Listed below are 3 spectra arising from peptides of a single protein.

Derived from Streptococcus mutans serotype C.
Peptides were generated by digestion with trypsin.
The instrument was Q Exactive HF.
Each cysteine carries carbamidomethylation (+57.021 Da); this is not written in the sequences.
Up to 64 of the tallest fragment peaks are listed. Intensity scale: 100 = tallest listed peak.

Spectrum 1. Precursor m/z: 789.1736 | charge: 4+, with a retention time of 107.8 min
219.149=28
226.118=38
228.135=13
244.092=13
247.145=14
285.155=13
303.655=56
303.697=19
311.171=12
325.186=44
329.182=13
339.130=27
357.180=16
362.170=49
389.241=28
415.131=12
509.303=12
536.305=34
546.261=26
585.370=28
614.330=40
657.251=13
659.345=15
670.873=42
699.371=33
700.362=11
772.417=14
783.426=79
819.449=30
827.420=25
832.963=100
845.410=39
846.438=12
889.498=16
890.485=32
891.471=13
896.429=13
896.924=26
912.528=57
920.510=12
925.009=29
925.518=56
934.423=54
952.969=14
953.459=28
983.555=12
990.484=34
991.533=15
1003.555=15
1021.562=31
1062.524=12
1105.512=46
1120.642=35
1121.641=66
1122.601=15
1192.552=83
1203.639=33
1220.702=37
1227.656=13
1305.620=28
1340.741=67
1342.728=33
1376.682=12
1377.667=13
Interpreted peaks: 389.24 [y3]; 536.31 [y4]; 699.37 [y5]; 827.42 [y6]; 990.48 [y7]; 1105.51 [y8]; 1192.55 [y9]; 1305.62 [y10]; 1376.68 [y11]; 285.16 [b3]; 819.45 [b8]; 890.49 [b9]; 1003.56 [b10]; 1227.66 [b12]; 614.33 [b12(2+)]; 1340.74 [b13]; 670.87 [b13(2+)]; 783.43 [b15(2+)]; 832.96 [b16(2+)]; 889.50 [b17(2+)]; 925.01 [b18(2+)]; 226.12 [int(PQ)]; 228.14 [int(QV)]; 325.19 [int(PQV)]; 509.30 [int(PQVIA)]; 925.52 [b18(2+) iso1]
Best hit: IGNHGQVLAISHIPQVIAISDYQYFIEK
Probability correct: 99%

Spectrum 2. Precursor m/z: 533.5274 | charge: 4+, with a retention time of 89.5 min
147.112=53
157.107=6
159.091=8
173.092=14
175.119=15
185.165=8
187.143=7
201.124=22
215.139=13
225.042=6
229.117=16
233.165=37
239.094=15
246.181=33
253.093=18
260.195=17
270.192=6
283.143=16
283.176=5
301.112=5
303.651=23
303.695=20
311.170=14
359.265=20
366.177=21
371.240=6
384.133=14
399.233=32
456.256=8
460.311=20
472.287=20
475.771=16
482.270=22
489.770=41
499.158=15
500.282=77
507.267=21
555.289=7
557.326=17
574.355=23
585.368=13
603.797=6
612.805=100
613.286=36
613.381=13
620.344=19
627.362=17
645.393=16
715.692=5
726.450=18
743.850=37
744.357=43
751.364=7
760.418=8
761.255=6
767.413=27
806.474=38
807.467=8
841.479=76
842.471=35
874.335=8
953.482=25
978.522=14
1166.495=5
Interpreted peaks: 147.11 [y1]; 246.18 [y2]; 359.27 [y3]; 460.31 [y4]; 574.36 [y5]; 645.39 [y6]; 760.42 [y7]; 270.19 [b2]; 399.23 [b3]; 500.28 [b4]; 726.45 [b6]; 841.48 [b7]; 978.52 [b8]; 489.77 [b8(2+)]; 555.29 [b9(2+)]; 612.81 [b10(2+)]; 743.85 [b12(2+)]; 557.33 [y5-17]; 482.27 [b4-18]; 603.80 [b10-18(2+)]; 371.24 [a3]; 472.29 [a4]; 187.14 [int(TI-28)]; 201.12 [int(LD-28)]; 215.14 [int(TI)]; 229.12 [int(LD)]; 253.09 [int(DH)]; 301.11 [int(DAN)]; 366.18 [int(LDH)]; 384.13 [int(DHM)]; 499.16 [int(DHMD)]; 744.36 [b12(2+) iso1]
Best hit: RLETILDHMDFDANTLVK
Probability correct: 99%

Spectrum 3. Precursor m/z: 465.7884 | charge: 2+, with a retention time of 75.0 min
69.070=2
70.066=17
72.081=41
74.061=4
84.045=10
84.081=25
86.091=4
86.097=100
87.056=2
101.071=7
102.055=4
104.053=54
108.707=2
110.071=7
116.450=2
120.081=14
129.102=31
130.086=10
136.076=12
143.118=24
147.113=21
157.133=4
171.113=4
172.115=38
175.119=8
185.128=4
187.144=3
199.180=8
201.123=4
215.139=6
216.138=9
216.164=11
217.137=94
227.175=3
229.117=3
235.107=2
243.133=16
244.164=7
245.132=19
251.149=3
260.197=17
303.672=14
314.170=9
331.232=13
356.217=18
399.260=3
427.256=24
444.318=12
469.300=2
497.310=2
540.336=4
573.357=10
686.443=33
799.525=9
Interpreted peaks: 147.11 [y1]; 260.20 [y2]; 331.23 [y3]; 444.32 [y4]; 573.36 [y5]; 686.44 [y6]; 799.53 [y7]; 245.13 [b2]; 129.10 [y1-18]; 130.09 [y1-17]; 217.14 [a2]; 157.13 [int(IA-28)]; 185.13 [int(IA)]; 199.18 [int(LL-28)]; 215.14 [int(LE-28)]; 227.18 [int(LL)]; 243.13 [int(LE)]; 314.17 [int(EIA)]; 356.22 [int(LLE)]; 427.26 [int(LEIA)]; 469.30 [int(LLEI)]; 84.05 [immonium E-18]; 84.08 [immonium K-17]; 86.10 [immonium L/I]; 102.06 [immonium E]; 104.05 [immonium M]
Best hit: MLLEIAIK
Probability correct: 99%

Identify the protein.
DNA repair protein RecN (recN, A0AAX1K0N0).

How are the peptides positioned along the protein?
MLLEIAIK (1-8), RLETILDHMDFDANTLVK (284-301), IGNHGQVLAISHIPQVIAISDYQYFIEK (479-506).

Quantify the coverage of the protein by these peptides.
A total of 54 of 552 residues (10%).